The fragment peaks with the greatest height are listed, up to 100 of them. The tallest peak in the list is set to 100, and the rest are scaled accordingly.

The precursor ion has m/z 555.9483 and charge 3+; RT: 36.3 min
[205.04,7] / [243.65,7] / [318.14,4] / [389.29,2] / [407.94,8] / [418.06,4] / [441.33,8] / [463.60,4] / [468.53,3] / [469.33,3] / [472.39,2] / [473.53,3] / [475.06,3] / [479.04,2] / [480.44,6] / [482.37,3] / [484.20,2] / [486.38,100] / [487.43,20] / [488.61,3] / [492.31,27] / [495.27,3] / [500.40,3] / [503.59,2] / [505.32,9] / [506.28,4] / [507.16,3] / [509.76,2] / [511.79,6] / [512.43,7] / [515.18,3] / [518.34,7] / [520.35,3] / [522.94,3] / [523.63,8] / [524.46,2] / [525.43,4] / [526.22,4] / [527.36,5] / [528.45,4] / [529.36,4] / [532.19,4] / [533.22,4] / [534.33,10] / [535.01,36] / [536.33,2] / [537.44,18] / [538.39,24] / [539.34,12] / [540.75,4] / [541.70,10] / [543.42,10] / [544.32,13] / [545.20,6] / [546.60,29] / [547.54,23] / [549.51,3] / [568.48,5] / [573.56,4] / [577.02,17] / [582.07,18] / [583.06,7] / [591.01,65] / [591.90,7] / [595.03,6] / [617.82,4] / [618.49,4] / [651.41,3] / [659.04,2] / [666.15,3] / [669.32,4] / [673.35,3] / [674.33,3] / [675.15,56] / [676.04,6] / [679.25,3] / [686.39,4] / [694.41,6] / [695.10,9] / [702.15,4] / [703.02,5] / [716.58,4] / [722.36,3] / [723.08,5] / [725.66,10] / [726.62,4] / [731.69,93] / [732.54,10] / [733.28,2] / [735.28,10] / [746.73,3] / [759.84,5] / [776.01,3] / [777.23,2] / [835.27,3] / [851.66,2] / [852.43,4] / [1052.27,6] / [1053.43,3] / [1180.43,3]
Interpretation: GM(ox)INQYEKEAPTLR (0.99)
Monoisotopic mass: 1664.8192 Da
Explained intensity: 42%
Observed mass: 1664.823 Da
Fragment matches: b2+ at 205.04, b3+ at 318.14, y3+ at 389.29, y7++ at 407.94, y4+ at 486.38, y4+ 13C at 487.43, b9-H2O++ or b9-NH3++ at 546.60, b10++ at 591.01, y11++ at 675.15, y6+ at 686.39, y12++ at 731.69, b7+ at 852.43, b10+ at 1180.43

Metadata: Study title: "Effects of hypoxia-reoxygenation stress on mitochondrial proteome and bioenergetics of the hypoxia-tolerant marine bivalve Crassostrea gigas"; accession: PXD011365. The material is from Magallana gigas. The sample: material: gill mitochondria. The digesting enzyme was trypsin. Which fragmentation method? CID. Low-resolution MS/MS; allow 0.5 m/z on fragment masses.